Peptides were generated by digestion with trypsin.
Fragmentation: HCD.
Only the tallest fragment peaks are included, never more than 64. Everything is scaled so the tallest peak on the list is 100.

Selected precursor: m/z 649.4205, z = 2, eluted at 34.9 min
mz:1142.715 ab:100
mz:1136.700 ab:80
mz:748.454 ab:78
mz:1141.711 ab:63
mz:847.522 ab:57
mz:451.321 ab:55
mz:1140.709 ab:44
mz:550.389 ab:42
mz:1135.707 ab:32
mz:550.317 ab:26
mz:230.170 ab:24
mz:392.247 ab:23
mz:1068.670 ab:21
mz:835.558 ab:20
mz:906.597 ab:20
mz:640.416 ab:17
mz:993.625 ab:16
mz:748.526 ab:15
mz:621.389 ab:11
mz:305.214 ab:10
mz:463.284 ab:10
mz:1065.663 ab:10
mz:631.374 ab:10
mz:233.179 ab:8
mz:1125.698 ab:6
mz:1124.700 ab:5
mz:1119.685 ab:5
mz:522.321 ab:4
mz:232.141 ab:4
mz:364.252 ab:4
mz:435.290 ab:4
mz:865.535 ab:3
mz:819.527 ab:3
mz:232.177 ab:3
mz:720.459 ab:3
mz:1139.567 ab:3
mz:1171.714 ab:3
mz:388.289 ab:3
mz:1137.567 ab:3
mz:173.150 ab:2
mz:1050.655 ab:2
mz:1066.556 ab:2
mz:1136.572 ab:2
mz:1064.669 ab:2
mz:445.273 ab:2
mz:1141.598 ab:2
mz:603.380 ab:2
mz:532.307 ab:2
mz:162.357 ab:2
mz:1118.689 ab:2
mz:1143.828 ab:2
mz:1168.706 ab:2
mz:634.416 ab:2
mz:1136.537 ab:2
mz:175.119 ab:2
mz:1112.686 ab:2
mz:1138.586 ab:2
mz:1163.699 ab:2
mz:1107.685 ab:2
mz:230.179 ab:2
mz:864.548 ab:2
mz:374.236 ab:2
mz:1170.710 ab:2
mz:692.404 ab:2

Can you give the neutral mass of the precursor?
1296.826 Da, where the mass equals 2 times (m/z − 1.00728).

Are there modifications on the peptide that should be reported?
The answer is yes: a TMTpro tag on the N-terminus and a TMTpro tag on K7.

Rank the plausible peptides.
[TMTpro]-SASVVVK[TMTpro] 0.95

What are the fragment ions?
  748.454 b5
  847.522 b6
  451.321 y1
  550.389 y2
  550.317 b3
  392.247 b1
  835.558 y5
  906.597 y6
  640.416 precursor-H2O 2+
  748.526 y4
  305.214 cleaved tag
  463.284 b2
  631.374 b4-H2O
  522.321 a3
  364.252 a1
  435.290 a2
  819.527 a6
  720.459 a5
  445.273 b2-H2O
  532.307 b3-H2O

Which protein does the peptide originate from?
Dihydropteridine reductase (Qdpr, Q8BVI4), residues 46 to 52 (shared; other genes: 2).

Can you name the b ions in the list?
b1, b2, b3, b5 and b6.